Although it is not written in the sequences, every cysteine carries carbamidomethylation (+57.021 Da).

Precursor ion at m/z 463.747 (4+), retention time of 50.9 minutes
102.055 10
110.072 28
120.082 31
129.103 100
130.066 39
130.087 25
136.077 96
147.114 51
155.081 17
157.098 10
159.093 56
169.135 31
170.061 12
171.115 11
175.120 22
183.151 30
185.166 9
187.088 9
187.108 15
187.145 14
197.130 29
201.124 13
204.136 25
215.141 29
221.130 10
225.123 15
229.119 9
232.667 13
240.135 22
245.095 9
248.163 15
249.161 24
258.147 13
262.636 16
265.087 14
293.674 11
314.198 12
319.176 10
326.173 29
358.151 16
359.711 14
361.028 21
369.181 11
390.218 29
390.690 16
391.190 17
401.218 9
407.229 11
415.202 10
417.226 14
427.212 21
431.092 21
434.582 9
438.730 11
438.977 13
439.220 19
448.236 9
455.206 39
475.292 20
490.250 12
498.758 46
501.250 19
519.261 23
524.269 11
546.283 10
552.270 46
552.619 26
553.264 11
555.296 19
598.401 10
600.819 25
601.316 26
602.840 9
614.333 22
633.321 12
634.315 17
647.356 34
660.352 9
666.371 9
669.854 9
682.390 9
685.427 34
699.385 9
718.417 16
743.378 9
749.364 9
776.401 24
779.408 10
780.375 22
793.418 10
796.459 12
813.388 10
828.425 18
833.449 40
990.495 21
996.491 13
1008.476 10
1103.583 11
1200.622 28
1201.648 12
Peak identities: {"147.114": "y1 +K", "248.163": "y2 +T", "475.292": "y5 +GVA", "718.417": "y7 +DK", "359.711": "y7++", "833.449": "y8 +D", "417.226": "y8++", "498.758": "y9++ +Y", "555.296": "y10++ +L", "258.147": "b2 +KE", "614.333": "b5 +LGW", "743.378": "b6 +E", "129.103": "y1-H2O", "130.087": "y1-NH3", "201.124": "y4-NH3++", "240.135": "b2-H2O", "102.055": "Imm-E", "136.077": "Imm-Y", "159.093": "Imm-W"}
Possible peptides:
  KELGWELYDDKGVATK [near certain]
Formula: C84H130N20O27; Monoisotopic mass: 1850.9414 Da; Intensity explained: 30%; Cleavages seen: 9 of 15

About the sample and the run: The proteins underwent trypsin digestion. These are HCD spectra acquired on Orbitrap Fusion Lumos.